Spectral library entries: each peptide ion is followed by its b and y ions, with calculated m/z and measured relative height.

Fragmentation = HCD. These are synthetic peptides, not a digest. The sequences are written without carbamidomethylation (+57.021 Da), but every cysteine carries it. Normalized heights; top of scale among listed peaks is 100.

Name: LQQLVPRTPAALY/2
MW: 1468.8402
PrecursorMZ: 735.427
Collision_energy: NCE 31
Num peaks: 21
182.081 17 y1
242.150 42 b2
295.165 13 y2
370.208 32 b3
483.293 20 b4
534.292 3 y5
552.830 3 b10++
582.361 12 b5
588.348 10 b11++
644.890 18 b12++
678.885 2 y12++
791.441 3 y7
835.515 2 b7
888.494 100 y8
936.562 4 b8
987.562 23 y9
1100.646 21 y10
1104.652 5 b10
1175.690 19 b11
1228.705 26 y11
1288.774 5 b12

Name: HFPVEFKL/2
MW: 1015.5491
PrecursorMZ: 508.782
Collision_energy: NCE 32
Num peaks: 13
132.102 7 y1
260.197 18 y2
285.135 100 b2
366.718 2 y6++
407.265 13 y3
481.256 6 b4
536.308 5 y4
610.298 22 b5
635.376 2 y5
732.429 33 y6
757.367 16 b6
879.497 11 y7
885.462 3 b7

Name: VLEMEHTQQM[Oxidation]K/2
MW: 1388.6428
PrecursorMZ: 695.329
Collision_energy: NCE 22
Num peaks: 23
147.113 11 y1
213.160 35 b2
294.148 16 y2
342.202 34 b3
422.207 15 y3
473.243 7 b4
524.731 36 y8++
548.758 7 b9++
550.265 13 y4
589.252 100 y9++
602.285 20 b5
622.276 9 b10++
645.794 54 y10++
651.313 43 y5
739.344 25 b6
788.372 54 y6
840.392 13 b7
917.415 23 y7
968.451 14 b8
1048.455 22 y8
1096.509 13 b9
1177.498 28 y9
1243.545 11 b10

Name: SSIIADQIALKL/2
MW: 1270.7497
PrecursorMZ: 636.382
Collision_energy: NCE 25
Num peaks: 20
132.102 7 y1
175.071 6 b2
260.197 26 y2
288.155 33 b3
401.239 16 b4
444.318 12 y4
472.277 7 b5
492.808 5 y9++
549.350 10 y10++
557.402 3 y5
570.835 14 b11++
685.461 7 y6
715.362 3 b7
800.488 34 y7
828.446 8 b8
871.525 100 y8
899.483 15 b9
984.609 72 y9
1012.567 16 b10
1097.693 7 y10

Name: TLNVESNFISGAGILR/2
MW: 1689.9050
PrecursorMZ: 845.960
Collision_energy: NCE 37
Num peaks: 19
175.119 52 y1
215.139 100 b2
288.203 16 y2
329.182 97 b3
401.287 4 y3
428.250 14 b4
458.309 23 y4
529.346 10 y5
557.293 2 b5
586.367 37 y6
673.399 100 y7
786.483 63 y8
905.436 2 b8
933.552 38 y9
1047.595 31 y10
1134.627 82 y11
1263.669 76 y12
1362.738 21 y13
1476.781 14 y14

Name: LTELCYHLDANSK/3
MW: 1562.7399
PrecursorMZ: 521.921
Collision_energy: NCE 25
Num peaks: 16
147.113 1 y1
215.139 24 b2
234.145 2 y2
344.182 3 b3
392.701 2 y7++
419.225 5 y4
474.233 3 y8++
534.252 5 y5
554.248 17 y9++
610.790 34 y10++
647.336 6 y6
675.311 100 y11++
725.835 90 y12++
784.395 6 y7
947.458 4 y8
1107.489 2 y9

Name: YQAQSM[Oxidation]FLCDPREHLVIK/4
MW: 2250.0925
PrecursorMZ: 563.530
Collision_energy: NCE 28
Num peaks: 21
147.113 4 y1
260.197 5 y2
292.129 12 b2
331.206 2 y8+++
359.265 2 y3
363.166 4 b3
491.225 5 b4
496.306 100 y8++
553.819 1 y9++
578.257 5 b5
587.632 1 y14+++
630.318 2 y15+++
633.835 32 y10++
653.997 2 y16+++
690.377 26 y11++
725.292 7 b6
763.911 39 y12++
837.429 2 y13++
872.361 5 b7
880.945 8 y14++
991.605 3 y8

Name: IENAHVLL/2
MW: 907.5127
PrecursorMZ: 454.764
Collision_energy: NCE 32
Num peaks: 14
132.102 30 y1
243.134 54 b2
245.186 22 y2
283.140 30 b5++
332.674 21 b6++
357.177 8 b3
428.214 9 b4
481.313 31 y4
552.350 8 y5
565.273 98 b5
664.341 100 b6
666.393 34 y6
777.425 31 b7
795.436 53 y7